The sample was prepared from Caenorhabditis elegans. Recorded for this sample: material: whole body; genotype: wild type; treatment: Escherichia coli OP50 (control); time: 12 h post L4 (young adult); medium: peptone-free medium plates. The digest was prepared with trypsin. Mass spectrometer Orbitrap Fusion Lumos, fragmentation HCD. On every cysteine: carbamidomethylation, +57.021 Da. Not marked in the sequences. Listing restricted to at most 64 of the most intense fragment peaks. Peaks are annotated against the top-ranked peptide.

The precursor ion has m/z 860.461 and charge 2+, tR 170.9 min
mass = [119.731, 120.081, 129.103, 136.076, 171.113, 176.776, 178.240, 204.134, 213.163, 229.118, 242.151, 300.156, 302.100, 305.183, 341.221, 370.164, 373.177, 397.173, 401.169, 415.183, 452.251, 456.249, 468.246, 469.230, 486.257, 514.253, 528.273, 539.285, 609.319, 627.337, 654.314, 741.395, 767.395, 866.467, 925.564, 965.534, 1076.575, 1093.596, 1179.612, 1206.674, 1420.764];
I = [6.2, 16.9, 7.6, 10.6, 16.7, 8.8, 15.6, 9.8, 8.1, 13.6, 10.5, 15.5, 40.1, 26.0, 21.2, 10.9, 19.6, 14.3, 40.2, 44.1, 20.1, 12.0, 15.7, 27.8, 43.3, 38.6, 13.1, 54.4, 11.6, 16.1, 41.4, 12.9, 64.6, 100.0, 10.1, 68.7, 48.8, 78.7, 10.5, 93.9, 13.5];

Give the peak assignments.
204.13 y2
305.18 y3
452.25 y4
539.29 y5
654.31 y6
767.40 y7
866.47 y8
965.53 y9
1093.60 y10
1206.67 y11
1420.76 y13
171.11 b2
300.16 b3
415.18 b4
514.25 b5
627.34 b6
129.10 y1-H2O
1076.58 y10-NH3
397.17 b4-H2O
609.32 b6-H2O
486.26 a5
213.16 internal-VL
229.12 internal-ID
242.15 internal-LQ
302.10 internal-GED
341.22 internal-VLQ
401.17 internal-GEDV
456.25 internal-DVLQ
120.08 imm F

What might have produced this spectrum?
IGEDVLQVVIDSFTGK 99%

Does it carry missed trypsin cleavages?
It has none.

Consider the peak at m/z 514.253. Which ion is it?
The ion observed at m/z 514.253 is b5. It represents the first 5 residues (IGEDV), charge 1+.

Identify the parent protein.
UDP-Glucose Glycoprotein glucosylTransferase (uggt-1, Q9GPA0), residues 1144 to 1159.

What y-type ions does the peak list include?
y2, y3, y4, y5, y6, y7, y8, y9, y10, y11 and y13.